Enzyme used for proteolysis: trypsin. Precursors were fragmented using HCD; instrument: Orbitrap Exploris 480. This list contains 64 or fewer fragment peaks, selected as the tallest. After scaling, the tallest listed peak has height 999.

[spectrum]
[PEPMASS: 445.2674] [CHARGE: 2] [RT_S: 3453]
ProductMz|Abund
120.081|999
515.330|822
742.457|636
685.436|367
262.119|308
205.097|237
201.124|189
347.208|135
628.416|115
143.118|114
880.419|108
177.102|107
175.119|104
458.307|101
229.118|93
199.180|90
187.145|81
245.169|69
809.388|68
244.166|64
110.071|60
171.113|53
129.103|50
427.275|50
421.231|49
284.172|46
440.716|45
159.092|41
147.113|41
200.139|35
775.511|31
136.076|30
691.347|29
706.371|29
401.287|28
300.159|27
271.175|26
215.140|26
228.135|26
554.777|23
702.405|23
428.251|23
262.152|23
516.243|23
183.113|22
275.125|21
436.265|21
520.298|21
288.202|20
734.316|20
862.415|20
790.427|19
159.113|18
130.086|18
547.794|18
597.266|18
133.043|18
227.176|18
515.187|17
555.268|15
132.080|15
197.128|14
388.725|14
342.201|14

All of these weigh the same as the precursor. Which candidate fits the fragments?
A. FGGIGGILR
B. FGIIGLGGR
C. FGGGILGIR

Choice A, FGGIGGILR. Matched b and y ions by option: 10 for A, 4 for B and 8 for C.

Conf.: 0.99
Peak assignments: 120.081 Imm-F; 143.118 int GI-CO; 171.113 int GI; 175.119 y1; 177.102 a2; 199.180 int IL-CO; 205.097 b2; 227.176 int IL; 228.135 int GGI; 262.119 b3; 271.175 y2-NH3; 288.202 y2; 401.287 y3; 436.265 parent-H2O(2+); 458.307 y4; 515.330 y5; 628.416 y6; 685.436 y7; 742.457 y8